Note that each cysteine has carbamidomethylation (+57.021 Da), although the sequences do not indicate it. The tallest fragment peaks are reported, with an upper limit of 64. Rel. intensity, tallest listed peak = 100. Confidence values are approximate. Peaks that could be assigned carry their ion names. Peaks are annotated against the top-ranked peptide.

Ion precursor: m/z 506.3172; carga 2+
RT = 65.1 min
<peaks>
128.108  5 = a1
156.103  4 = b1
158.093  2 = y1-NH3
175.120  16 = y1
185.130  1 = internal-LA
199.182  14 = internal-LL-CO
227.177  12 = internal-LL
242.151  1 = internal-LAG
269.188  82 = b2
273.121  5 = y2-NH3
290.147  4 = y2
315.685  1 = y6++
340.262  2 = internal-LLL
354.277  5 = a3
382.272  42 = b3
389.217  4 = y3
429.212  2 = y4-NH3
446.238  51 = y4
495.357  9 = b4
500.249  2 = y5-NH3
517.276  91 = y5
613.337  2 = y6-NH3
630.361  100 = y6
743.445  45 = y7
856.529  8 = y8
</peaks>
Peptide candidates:
1) (ac)-LLLLAGVDR: high, 99%
Modifications: acetylation on the N-terminus | Chemical formula: C46H82N12O13 | Calculated mass: 1010.6124 Da | Error: +7.3 ppm | Intensity explained: 100% | Bonds covered: 8 of 8 | Protein match: Protein phosphatase methylesterase 1 (PPME1, Q9Y570) | Residues whose order the peaks leave open: none

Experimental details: The sample material stems from Homo sapiens. Protease: trypsin. Peptide fragmentation: HCD.